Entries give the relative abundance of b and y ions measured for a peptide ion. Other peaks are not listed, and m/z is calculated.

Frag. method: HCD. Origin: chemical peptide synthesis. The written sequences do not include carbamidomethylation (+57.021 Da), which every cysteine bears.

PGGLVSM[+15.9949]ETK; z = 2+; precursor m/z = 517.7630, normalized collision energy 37
  (147.113 258) y1
  (155.081 658) b2
  (212.103 999) b3
  (248.160 470) y2
  (325.187 557) b4
  (377.203 145) y3
  (412.215 22) y7++
  (424.255 193) b5
  (511.287 61) b6
  (524.238 137) y4
  (611.271 591) y5
  (710.339 430) y6
  (787.365 35) b8
  (823.423 75) y7
  (880.444 227) y8
  (937.466 713) y9

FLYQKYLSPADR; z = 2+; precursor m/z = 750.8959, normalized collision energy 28
  (175.119 237) y1
  (261.160 480) b2
  (290.146 21) y2
  (361.183 10) y3
  (424.223 179) b3
  (458.236 316) y4
  (475.259 116) y8++
  (539.288 108) y9++
  (545.268 507) y5
  (552.282 150) b4
  (620.820 742) y10++
  (658.352 501) y6
  (677.362 170) y11++
  (680.377 96) b5
  (821.415 999) y7
  (843.440 166) b6
  (949.510 460) y8
  (956.524 119) b7
  (1043.556 71) b8
  (1077.569 202) y9
  (1211.646 5) b10
  (1240.632 144) y10
  (1326.673 43) b11

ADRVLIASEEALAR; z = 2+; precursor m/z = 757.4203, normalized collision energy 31
  (175.119 256) y1
  (246.156 40) y2
  (343.172 160) b3
  (359.240 11) y3
  (430.277 176) y4
  (442.241 30) b4
  (478.264 12) b9++
  (542.785 77) b10++
  (555.325 30) b5
  (559.320 84) y5
  (578.304 45) b11++
  (664.388 999) y12++
  (668.409 49) b6
  (670.364 11) b13++
  (688.362 24) y6
  (721.902 16) y13++
  (775.394 78) y7
  (826.478 23) b8
  (846.432 184) y8
  (955.521 61) b9
  (959.516 109) y9
  (1072.600 108) y10
  (1084.563 102) b10
  (1155.600 66) b11
  (1171.668 124) y11
  (1268.684 50) b12
  (1339.722 73) b13

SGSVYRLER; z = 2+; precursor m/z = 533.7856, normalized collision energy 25
  (145.061 74) b2
  (175.119 999) y1
  (232.093 123) b3
  (304.162 41) y2
  (331.161 73) b4
  (417.246 94) y3
  (418.243 31) y6++
  (446.730 21) b8++
  (490.270 26) y8++
  (650.326 72) b6
  (763.410 39) b7
  (892.452 845) b8

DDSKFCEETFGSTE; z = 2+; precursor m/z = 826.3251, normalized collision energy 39
  (148.060 999) y1
  (231.061 267) b2
  (249.108 921) y2
  (318.093 93) b3
  (336.140 40) y3
  (446.188 85) b4
  (593.257 279) b5
  (753.287 135) b6
  (882.330 113) b7
  (1011.372 40) b8
  (1112.420 40) b9

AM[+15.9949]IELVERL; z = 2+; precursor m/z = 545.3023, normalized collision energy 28
  (132.102 5) y1
  (219.080 688) b2
  (288.203 55) y2
  (332.164 154) b3
  (417.246 133) y3
  (436.266 19) y7++
  (461.206 105) b4
  (479.755 48) b8++
  (509.784 81) y8++
  (516.314 254) y4
  (574.291 41) b5
  (629.398 402) y5
  (673.359 15) b6
  (758.441 634) y6
  (802.401 3) b7
  (871.525 999) y7
  (958.503 4) b8
  (1018.560 4) y8

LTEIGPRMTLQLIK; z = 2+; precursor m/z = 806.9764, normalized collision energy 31
  (147.113 669) y1
  (215.139 202) b2
  (260.197 531) y2
  (344.182 180) b3
  (373.281 192) y3
  (457.266 79) b4
  (500.268 47) b9++
  (501.340 42) y4
  (514.287 73) b5
  (556.810 81) b10++
  (578.847 43) y10++
  (620.840 724) b11++
  (635.389 295) y11++
  (677.382 285) b12++
  (699.911 105) y12++
  (750.434 133) y13++
  (767.441 36) b7
  (898.482 77) b8
  (999.529 157) b9
  (1099.666 35) y9
  (1112.613 415) b10
  (1156.687 188) y10
  (1240.672 999) b11
  (1353.756 833) b12
  (1398.814 42) y12
  (1466.840 436) b13